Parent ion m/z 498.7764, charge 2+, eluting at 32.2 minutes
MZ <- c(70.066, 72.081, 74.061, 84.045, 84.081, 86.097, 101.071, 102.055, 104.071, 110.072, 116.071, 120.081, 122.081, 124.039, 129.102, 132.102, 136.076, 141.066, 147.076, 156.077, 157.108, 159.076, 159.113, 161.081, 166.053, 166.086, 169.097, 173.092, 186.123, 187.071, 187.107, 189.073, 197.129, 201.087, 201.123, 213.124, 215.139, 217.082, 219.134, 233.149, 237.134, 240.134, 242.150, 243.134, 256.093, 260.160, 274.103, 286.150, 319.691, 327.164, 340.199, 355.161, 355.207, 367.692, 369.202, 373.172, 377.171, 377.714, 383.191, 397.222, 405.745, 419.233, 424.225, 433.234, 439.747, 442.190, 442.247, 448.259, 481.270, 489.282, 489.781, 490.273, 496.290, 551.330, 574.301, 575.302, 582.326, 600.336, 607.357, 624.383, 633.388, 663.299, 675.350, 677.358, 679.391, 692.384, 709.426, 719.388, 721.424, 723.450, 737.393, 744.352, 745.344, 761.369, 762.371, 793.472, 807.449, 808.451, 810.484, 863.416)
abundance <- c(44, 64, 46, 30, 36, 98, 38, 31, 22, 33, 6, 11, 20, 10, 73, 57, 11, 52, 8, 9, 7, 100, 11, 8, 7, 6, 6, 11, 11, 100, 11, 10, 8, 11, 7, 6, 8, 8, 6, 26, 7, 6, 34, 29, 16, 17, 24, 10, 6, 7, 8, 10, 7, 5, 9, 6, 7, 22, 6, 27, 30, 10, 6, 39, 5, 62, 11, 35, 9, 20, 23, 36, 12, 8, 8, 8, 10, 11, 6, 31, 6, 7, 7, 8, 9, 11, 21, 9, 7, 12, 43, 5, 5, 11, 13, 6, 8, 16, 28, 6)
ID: GESVKVHQL (confidence 99%)
Molecular formula: C43H73N13O14 | Calculated mass: 995.5400 Da | Cleavages seen: 7 of 8 | Taxon: Homo sapiens
Assigned peaks:
132.102  y1
260.160  y2
397.222  y3
496.290  y4
624.383  y5
723.450  y6
810.484  y7
405.745  y7^2
187.071  b2
274.103  b3
373.172  b4
600.336  b6
737.393  b7
369.202  b7^2
433.234  b8^2
242.150  y2-H2O
243.134  y2-NH3
240.134  y4-NH3^2
607.357  y5-NH3
256.093  b3-H2O
355.161  b4-H2O
582.326  b6-H2O
719.388  b7-H2O
424.225  b8-H2O^2
159.076  a2
159.113  SV-CO internal
169.097  SV-H2O internal
187.107  SV internal
217.082  ES internal
237.134  VH internal
72.081  immonium V
84.045  immonium E-H2O
84.081  immonium K-NH3
86.097  immonium L/I
101.071  immonium Q
102.055  immonium E
110.072  immonium H

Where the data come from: The sample is from Homo sapiens. Experimental condition: strain: HMy2.C1R transfected with HLA-B*40:02; material: B lymphoblastoid cells; extract: HLA class I-bound peptides (W6/32 immunoaffinity, acid elution). These peptides were analyzed without prior protease digestion. Mass spectrometer: Q Exactive. Fragmentation method: HCD.